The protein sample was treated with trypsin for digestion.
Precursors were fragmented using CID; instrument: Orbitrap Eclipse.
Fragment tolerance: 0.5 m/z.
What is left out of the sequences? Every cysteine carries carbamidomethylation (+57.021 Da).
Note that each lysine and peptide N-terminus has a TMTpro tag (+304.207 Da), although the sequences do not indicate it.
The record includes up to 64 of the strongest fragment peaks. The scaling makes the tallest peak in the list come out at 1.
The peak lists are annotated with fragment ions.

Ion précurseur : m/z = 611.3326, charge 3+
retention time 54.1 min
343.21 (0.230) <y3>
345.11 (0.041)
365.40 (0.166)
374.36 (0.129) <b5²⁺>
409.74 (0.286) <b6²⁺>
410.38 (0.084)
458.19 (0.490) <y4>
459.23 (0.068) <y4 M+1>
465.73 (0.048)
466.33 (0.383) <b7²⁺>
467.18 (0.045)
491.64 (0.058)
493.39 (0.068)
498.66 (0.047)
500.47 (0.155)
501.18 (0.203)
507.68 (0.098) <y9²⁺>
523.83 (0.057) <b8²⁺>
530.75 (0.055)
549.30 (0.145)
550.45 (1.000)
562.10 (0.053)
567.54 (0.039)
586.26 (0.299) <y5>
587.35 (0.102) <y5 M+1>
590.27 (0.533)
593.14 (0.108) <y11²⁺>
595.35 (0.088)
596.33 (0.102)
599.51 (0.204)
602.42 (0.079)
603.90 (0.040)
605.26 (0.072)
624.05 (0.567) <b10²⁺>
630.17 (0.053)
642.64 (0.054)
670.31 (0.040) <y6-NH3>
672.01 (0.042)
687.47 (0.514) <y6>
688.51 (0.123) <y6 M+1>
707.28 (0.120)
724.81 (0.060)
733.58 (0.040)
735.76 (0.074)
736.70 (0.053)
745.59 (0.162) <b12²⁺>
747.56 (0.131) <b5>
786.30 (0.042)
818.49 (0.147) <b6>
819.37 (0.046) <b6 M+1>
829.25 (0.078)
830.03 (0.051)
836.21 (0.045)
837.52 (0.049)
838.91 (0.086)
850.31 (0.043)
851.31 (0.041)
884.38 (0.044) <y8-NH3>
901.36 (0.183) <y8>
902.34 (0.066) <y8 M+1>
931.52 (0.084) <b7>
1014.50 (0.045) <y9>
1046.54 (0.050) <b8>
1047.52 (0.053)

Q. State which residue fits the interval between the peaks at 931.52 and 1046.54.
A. The gap amounts to 115.02; the matching residue is serine (S) with formylation at residue mass 115.03.

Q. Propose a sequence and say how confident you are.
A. AQGSVALS(fo)VTQDPAR
Confidence: highly likely